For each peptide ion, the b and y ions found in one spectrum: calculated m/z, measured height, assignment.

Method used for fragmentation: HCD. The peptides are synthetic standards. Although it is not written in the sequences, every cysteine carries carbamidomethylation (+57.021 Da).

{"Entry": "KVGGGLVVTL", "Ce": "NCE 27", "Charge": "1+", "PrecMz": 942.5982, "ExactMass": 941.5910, "peakList": [[332.22,10,"y3"],[342.21,10,"b4"],[399.24,30,"b5"],[512.32,250,"b6"],[611.39,749,"b7"],[710.46,999,"b8"],[715.43,80,"y8"],[811.50,410,"b9"],[814.50,60,"y9"]]}

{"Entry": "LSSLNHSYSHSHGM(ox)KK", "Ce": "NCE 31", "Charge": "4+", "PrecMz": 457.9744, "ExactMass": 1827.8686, "peakList": [[147.11,120,"y1"],[201.12,170,"b2"],[275.21,20,"y2"],[288.16,10,"b3"],[308.67,50,"y5(2+)"],[352.18,90,"y6(2+)"],[420.71,30,"y7(2+)"],[438.87,40,"y11(3+)"],[464.23,30,"y8(2+)"],[476.89,70,"y12(3+)"],[479.26,100,"y4"],[514.58,120,"y13(3+)"],[543.59,490,"y14(3+)"],[545.76,40,"y9(2+)"],[561.59,40,"b15(3+)"],[572.60,999,"y15(3+)"],[589.27,210,"y10(2+)"],[616.32,80,"y5"],[657.80,220,"y11(2+)"],[703.36,80,"y6"],[714.83,210,"y12(2+)"],[739.37,30,"b7"],[771.37,70,"y13(2+)"]]}

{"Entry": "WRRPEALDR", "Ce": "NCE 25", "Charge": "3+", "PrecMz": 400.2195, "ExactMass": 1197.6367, "peakList": [[175.12,509,"y1"],[250.15,190,"b3(2+)"],[290.15,40,"y2"],[343.19,20,"b2"],[350.68,80,"y6(2+)"],[363.20,140,"b5(2+)"],[398.71,60,"b6(2+)"],[403.23,160,"y3"],[428.74,90,"y7(2+)"],[455.26,90,"b7(2+)"],[474.27,200,"y4"],[499.29,30,"b3"],[512.77,999,"b8(2+)"],[603.31,30,"y5"],[700.36,130,"y6"]]}

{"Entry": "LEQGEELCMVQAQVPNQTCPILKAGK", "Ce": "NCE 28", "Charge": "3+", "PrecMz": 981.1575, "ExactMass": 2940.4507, "peakList": [[147.11,20,"y1"],[204.13,50,"y2"],[243.13,230,"b2"],[275.17,160,"y3"],[371.19,100,"b3"],[403.27,140,"y4"],[428.21,30,"b4"],[516.35,100,"y5"],[557.26,100,"b5"],[615.34,30,"y11(2+)"],[663.86,579,"y12(2+)"],[686.30,90,"b6"],[713.40,110,"y13(2+)"],[726.49,270,"y7"],[777.43,30,"y14(2+)"],[799.38,70,"b7"],[812.95,60,"y15(2+)"],[876.97,70,"y16(2+)"],[886.52,100,"y8"],[926.51,50,"y17(2+)"],[959.41,80,"b8"],[987.57,110,"y9"],[992.03,60,"y18(2+)"],[1072.04,120,"y19(2+)"],[1090.45,80,"b9"],[1115.62,40,"y10"],[1128.59,80,"y20(2+)"],[1189.52,70,"b10"],[1193.11,60,"y21(2+)"],[1229.67,50,"y11"],[1257.63,40,"y22(2+)"],[1286.14,100,"y23(2+)"],[1317.58,40,"b11"],[1326.72,999,"y12"],[1350.17,30,"y24(2+)"],[1388.62,30,"b12"],[1425.79,100,"y13"],[1516.68,20,"b13"],[1553.85,30,"y14"],[1615.75,20,"b14"],[1624.88,50,"y15"],[1752.94,30,"y16"],[1852.01,10,"y17"]]}

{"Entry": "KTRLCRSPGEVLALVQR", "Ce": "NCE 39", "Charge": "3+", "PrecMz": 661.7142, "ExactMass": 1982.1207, "peakList": [[175.12,999,"y1"],[303.18,60,"y2"],[386.25,40,"b3"],[402.25,60,"y3"],[408.24,110,"b6(2+)"],[515.33,150,"y4"],[586.37,310,"y5"],[593.31,210,"b10(2+)"],[642.85,130,"b11(2+)"],[662.89,30,"y12(2+)"],[734.91,360,"b13(2+)"],[791.45,100,"b14(2+)"],[798.52,100,"y7"],[799.45,130,"y14(2+)"],[928.02,140,"y16(2+)"],[984.58,60,"y9"],[1081.64,120,"y10"]]}

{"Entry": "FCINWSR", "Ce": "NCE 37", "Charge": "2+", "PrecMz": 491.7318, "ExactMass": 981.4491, "peakList": [[175.12,390,"y1"],[262.15,170,"y2"],[308.11,340,"b2"],[448.23,160,"y3"],[562.27,759,"y4"],[675.36,999,"y5"],[835.39,509,"y6"]]}

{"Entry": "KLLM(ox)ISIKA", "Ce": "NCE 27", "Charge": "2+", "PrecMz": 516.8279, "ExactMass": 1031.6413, "peakList": [[218.15,416,"y2"],[242.19,150,"b2"],[331.23,50,"y3"],[351.71,50,"b6(2+)"],[355.27,50,"b3"],[418.27,100,"y4"],[472.30,67,"b8(2+)"],[502.31,50,"b4"],[531.35,50,"y5"],[615.39,133,"b5"],[678.39,83,"y6"],[702.42,200,"b6"],[791.47,383,"y7"],[815.51,999,"b7"],[904.55,316,"y8"]]}

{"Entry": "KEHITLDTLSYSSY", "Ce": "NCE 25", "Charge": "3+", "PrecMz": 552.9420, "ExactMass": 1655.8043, "peakList": [[182.08,999,"y1"],[269.11,440,"y2"],[356.15,70,"y3"],[361.71,30,"b6(2+)"],[419.23,40,"b7(2+)"],[469.75,70,"b8(2+)"],[508.29,50,"b4"],[526.29,110,"b9(2+)"],[569.81,270,"b10(2+)"],[609.34,20,"b5"],[651.34,130,"b11(2+)"],[694.86,220,"b12(2+)"],[722.42,30,"b6"],[837.45,20,"b7"],[938.49,20,"b8"],[1051.58,30,"b9"],[1138.61,40,"b10"]]}

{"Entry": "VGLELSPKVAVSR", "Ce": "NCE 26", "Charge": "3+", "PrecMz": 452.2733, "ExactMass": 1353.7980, "peakList": [[157.10,50,"b2"],[175.12,10,"y1"],[270.18,10,"b3"],[361.22,10,"y3"],[378.74,70,"y7(2+)"],[422.26,80,"y8(2+)"],[432.26,40,"y4"],[478.80,100,"y9(2+)"],[531.32,40,"y5"],[543.32,200,"y10(2+)"],[599.86,250,"y11(2+)"],[628.37,999,"y12(2+)"],[659.42,10,"y6"],[756.47,130,"y7"],[843.50,70,"y8"],[956.59,20,"y9"]]}

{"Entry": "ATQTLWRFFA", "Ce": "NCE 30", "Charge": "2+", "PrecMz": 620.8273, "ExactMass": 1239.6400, "peakList": [[173.09,270,"b2"],[237.12,250,"y2"],[301.15,80,"b3"],[384.19,270,"y3"],[402.20,230,"b4"],[420.23,80,"y6(2+)"],[429.24,440,"b7(2+)"],[502.77,30,"b8(2+)"],[515.28,50,"b5"],[534.78,20,"y8(2+)"],[540.29,390,"y4"],[576.30,70,"b9(2+)"],[701.36,20,"b6"],[726.37,999,"y5"],[839.46,490,"y6"],[857.46,130,"b7"],[940.50,719,"y7"],[1004.53,130,"b8"],[1068.56,240,"y8"]]}

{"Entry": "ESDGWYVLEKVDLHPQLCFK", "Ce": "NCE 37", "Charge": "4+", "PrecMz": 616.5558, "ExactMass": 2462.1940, "peakList": [[147.11,270,"y1"],[217.08,50,"b2"],[294.18,110,"y2"],[396.71,220,"y6(2+)"],[454.21,180,"y3"],[465.24,100,"y7(2+)"],[505.27,50,"y12(3+)"],[521.78,60,"y8(2+)"],[542.96,50,"y13(3+)"],[567.30,200,"y4"],[575.98,30,"y14(3+)"],[579.29,80,"y9(2+)"],[628.83,110,"y10(2+)"],[630.34,50,"y15(3+)"],[692.87,180,"y11(2+)"],[695.35,100,"y5"],[757.40,140,"y12(2+)"],[792.41,999,"y6"],[813.94,240,"y13(2+)"],[863.47,100,"y14(2+)"],[929.47,110,"y7"],[945.00,70,"y15(2+)"],[1042.55,100,"y8"],[1157.58,130,"y9"],[1256.65,90,"y10"],[1384.74,30,"y11"]]}

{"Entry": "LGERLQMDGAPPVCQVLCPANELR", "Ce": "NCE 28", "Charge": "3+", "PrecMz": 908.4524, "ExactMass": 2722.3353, "peakList": [[171.11,26,"b2"],[175.12,66,"y1"],[288.20,79,"y2"],[350.19,39,"y6(2+)"],[417.25,26,"y3"],[430.21,39,"y7(2+)"],[456.26,13,"b4"],[500.75,26,"b9(2+)"],[531.29,26,"y4"],[536.27,26,"b10(2+)"],[584.79,53,"b11(2+)"],[602.33,26,"y5"],[633.32,39,"b12(2+)"],[682.85,26,"b13(2+)"],[697.40,26,"b6"],[699.38,500,"y6"],[762.87,39,"b14(2+)"],[778.39,39,"y13(2+)"],[826.90,933,"b15(2+)"],[828.44,79,"b7"],[859.41,434,"y7"],[862.43,53,"y15(2+)"],[876.43,131,"b16(2+)"],[890.95,13,"y16(2+)"],[932.97,39,"b17(2+)"],[943.47,92,"b8"],[972.49,565,"y8"],[1000.49,39,"b9"],[1012.99,39,"b18(2+)"],[1013.98,26,"y18(2+)"],[1071.53,999,"b10"],[1168.58,39,"b11"],[1199.62,79,"y10"],[1359.65,92,"y11"],[1364.70,105,"b13"],[1458.72,39,"y12"],[1555.77,66,"y13"],[1652.82,39,"y14"]]}